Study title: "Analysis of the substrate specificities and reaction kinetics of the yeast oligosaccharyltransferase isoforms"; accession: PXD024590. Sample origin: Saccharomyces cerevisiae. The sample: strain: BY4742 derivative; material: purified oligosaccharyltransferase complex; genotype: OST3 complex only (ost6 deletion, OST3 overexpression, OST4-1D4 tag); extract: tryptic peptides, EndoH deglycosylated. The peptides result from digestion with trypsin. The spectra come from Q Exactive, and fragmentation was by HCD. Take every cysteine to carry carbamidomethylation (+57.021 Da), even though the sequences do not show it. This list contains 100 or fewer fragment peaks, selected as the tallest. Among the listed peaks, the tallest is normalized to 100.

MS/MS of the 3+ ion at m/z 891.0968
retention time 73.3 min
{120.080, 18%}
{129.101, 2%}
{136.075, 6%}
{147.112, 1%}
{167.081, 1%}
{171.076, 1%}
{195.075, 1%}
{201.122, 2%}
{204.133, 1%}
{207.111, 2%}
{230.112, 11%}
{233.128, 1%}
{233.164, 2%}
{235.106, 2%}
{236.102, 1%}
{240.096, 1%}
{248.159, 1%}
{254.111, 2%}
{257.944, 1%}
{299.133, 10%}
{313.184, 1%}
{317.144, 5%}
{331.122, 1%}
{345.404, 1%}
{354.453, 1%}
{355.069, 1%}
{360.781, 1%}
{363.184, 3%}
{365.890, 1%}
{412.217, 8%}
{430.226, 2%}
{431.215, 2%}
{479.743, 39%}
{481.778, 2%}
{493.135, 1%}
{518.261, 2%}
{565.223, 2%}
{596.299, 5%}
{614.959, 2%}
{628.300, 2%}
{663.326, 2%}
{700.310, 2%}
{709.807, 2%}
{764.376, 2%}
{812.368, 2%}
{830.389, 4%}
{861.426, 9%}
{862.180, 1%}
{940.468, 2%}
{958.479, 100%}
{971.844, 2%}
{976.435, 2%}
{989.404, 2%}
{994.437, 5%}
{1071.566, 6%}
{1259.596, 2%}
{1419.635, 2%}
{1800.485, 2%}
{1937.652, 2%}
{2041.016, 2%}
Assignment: TQSISFDNTPSSTSFIPPTNSVSEK, 0.90
Chemical formula: C115H179N29O44
Precursor error: +0.9 ppm
Bond coverage: 11 of 24
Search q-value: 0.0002
Species: Saccharomyces cerevisiae
Precursor neutral mass: 2670.269 Da
Fragment ions: 120.080 -> Imm-F | 129.101 -> y1-H2O+ | 147.112 -> y1+ | 201.122 -> internal-SI | 207.111 -> internal-SF-CO | 230.112 -> b2+ | 235.106 -> internal-SF | 299.133 -> b3-H2O+ | 317.144 -> b3+ | 331.122 -> internal-DNT | 363.184 -> y3+ | 412.217 -> b4-H2O+ | 430.226 -> b4+ | 431.215 -> y8++ | 479.743 -> y9++ | 596.299 -> internal-PPTNSV | 663.326 -> y6+ | 764.376 -> y7+ | 861.426 -> y8+ | 940.468 -> y9-H2O+ | 958.479 -> y9+ | 976.435 -> b9-H2O+ | 994.437 -> b9+ | 1071.566 -> y10+